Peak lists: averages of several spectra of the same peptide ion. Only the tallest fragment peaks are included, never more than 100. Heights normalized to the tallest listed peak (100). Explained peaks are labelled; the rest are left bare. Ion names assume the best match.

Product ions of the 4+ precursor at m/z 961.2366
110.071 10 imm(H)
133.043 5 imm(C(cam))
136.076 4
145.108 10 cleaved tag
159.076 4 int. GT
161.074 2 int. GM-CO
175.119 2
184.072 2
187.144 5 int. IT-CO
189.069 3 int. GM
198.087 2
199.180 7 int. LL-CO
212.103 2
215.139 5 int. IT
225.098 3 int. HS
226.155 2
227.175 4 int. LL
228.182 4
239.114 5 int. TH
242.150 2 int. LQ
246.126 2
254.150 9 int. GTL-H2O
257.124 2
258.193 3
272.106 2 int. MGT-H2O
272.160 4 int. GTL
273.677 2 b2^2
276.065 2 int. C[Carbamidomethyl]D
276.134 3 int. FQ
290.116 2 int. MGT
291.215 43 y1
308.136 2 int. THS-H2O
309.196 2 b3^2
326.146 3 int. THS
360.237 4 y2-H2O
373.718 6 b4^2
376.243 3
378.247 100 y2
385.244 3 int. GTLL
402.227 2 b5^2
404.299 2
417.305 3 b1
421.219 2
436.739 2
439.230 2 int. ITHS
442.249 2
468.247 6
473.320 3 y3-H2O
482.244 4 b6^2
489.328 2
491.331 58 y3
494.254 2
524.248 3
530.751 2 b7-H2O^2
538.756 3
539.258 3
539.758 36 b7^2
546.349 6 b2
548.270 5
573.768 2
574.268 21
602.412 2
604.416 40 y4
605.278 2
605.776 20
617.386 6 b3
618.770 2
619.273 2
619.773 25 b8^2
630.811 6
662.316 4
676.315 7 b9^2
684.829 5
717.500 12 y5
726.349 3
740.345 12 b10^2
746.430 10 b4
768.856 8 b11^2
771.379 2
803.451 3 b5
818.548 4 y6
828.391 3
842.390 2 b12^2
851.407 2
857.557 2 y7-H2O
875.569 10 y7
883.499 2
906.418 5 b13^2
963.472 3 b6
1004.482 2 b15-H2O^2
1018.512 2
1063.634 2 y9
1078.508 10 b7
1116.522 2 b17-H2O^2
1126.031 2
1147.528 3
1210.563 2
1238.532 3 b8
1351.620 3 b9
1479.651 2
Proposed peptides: {"[iTRAQ4plex]-K[iTRAQ4plex]EAEGC[Carbamidomethyl]DC[Carbamidomethyl]LQGFQITHSLGGGTGSGMGTLLISK[iTRAQ4plex]": "99%"}
PTMs: an iTRAQ 4-plex tag on the N-terminus, an iTRAQ 4-plex tag on K1, carbamidomethylation on C6, carbamidomethylation on C8 and an iTRAQ 4-plex tag on K33 | Elemental formula: C154[13C]9H269N44[15N]3O53S3 | Protein's organism: Plasmodium falciparum | Order not shown by the fragments: I14-S24, G25-M26

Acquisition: The biological material was derived from Plasmodium falciparum. Note that fragmentation was by HCD.